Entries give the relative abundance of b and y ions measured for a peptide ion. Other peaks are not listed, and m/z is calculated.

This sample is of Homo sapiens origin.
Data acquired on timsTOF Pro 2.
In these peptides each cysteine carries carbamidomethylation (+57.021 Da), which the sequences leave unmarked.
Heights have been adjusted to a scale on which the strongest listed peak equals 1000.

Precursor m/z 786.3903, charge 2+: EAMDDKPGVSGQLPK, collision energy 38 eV
244.166 : 847 = y2 | 357.250 : 795 = y3
562.181 : 731 = b5 | 690.276 : 1000 = b6
785.452 : 589 = y8 | 787.329 : 926 = b7
844.351 : 426 = b8 | 882.504 : 890 = y9
943.419 : 411 = b9 | 1010.599 : 321 = y10
1328.615 : 537 = b13

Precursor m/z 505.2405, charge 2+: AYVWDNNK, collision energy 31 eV
235.108 : 185 = b2 | 261.156 : 227 = y2
375.199 : 329 = y3 | 490.226 : 396 = y4
676.305 : 1000 = y5 | 775.373 : 311 = y6
938.437 : 137 = y7

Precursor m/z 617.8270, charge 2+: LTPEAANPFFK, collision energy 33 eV
215.139 : 621 = b2 | 294.181 : 484 = y2
441.250 : 609 = y3 | 538.302 : 764 = y4
652.345 : 789 = y5 | 723.382 : 621 = y6
794.404 : 416 = b8 | 794.420 : 770 = y7
923.462 : 1000 = y8 | 1020.515 : 851 = y9

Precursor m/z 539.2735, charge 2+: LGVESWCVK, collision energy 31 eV
246.181 : 390 = y2 | 406.212 : 472 = y3
592.291 : 328 = y4 | 672.335 : 503 = b6
679.323 : 1000 = y5 | 808.366 : 469 = y6
907.434 : 462 = y7 | 964.456 : 131 = y8

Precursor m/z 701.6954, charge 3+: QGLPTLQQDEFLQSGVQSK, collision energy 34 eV
299.171 : 548 = b3 | 367.196 : 671 = y7++
423.738 : 739 = y8++ | 461.272 : 352 = y4
497.272 : 1000 = b5 | 518.293 : 235 = y5
605.325 : 500 = y6 | 610.356 : 545 = b6
683.336 : 419 = y12++ | 733.384 : 600 = y7
738.414 : 562 = b7 | 846.468 : 751 = y8
866.473 : 394 = b8 | 902.957 : 445 = y16++
981.500 : 219 = b9 | 993.536 : 277 = y9
1110.543 : 219 = b10 | 1122.579 : 165 = y10
1257.611 : 277 = b11 | 1365.664 : 90 = y12

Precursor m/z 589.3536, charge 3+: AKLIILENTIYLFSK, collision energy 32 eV
426.307 : 485 = b4 | 494.297 : 308 = y4
498.808 : 650 = b9++ | 539.392 : 553 = b5
652.476 : 609 = b6 | 657.361 : 1000 = y5
770.445 : 361 = y6 | 781.518 : 387 = b7
871.492 : 534 = y7 | 895.561 : 462 = b8

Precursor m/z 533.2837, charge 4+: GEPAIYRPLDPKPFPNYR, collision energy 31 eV
284.124 : 381 = b3 | 397.203 : 565 = y6++
452.225 : 152 = y3 | 461.251 : 357 = y7++
509.777 : 1000 = y8++ | 549.278 : 438 = y4
672.359 : 325 = y11++ | 696.346 : 396 = y5
793.399 : 765 = y6 | 888.483 : 328 = y14++
972.528 : 208 = y16++ | 1018.547 : 315 = y8

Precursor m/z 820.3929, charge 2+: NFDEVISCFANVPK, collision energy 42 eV
244.166 : 415 = y2 | 262.119 : 321 = b2
343.234 : 496 = y3 | 377.146 : 575 = b3
457.277 : 323 = y4 | 506.188 : 931 = b4
528.314 : 516 = y5 | 605.257 : 509 = b5
675.382 : 25 = y6 | 718.341 : 491 = b6
805.373 : 274 = b7 | 835.413 : 797 = y7
922.445 : 1000 = y8 | 1035.529 : 220 = y9
1134.598 : 225 = y10 | 1378.667 : 319 = y12
1396.620 : 106 = b12

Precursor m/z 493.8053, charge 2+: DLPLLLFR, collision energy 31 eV
322.187 : 128 = y2 | 326.171 : 139 = b3
435.271 : 422 = y3 | 439.255 : 110 = b4
548.355 : 681 = y4 | 552.339 : 10 = b5
661.440 : 660 = y5 | 758.492 : 1000 = y6

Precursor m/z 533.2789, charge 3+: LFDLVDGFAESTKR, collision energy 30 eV
261.160 : 608 = b2 | 303.214 : 452 = y2
376.187 : 502 = b3 | 404.262 : 437 = y3
491.294 : 352 = y4 | 505.749 : 1000 = y9++
555.283 : 55 = y10++ | 620.336 : 618 = y5
669.338 : 744 = y12++ | 691.373 : 467 = y6
742.873 : 603 = y13++ | 838.442 : 628 = y7
895.463 : 638 = y8 | 1010.490 : 507 = y9
1109.559 : 598 = y10

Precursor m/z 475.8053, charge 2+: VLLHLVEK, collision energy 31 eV
276.155 : 1000 = y2 | 375.224 : 530 = y3
463.303 : 493 = b4 | 488.308 : 716 = y4
576.387 : 447 = b5 | 625.367 : 698 = y5
675.455 : 223 = b6 | 738.451 : 651 = y6

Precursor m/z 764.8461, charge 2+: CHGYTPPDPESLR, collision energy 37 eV
298.097 : 947 = b2 | 375.235 : 707 = y3
504.278 : 895 = y4 | 518.182 : 790 = b4
601.330 : 1000 = y5 | 619.229 : 895 = b5
716.282 : 564 = b6 | 813.410 : 917 = y7
910.463 : 774 = y8 | 928.362 : 842 = b8
1011.511 : 188 = y9 | 1231.595 : 646 = y11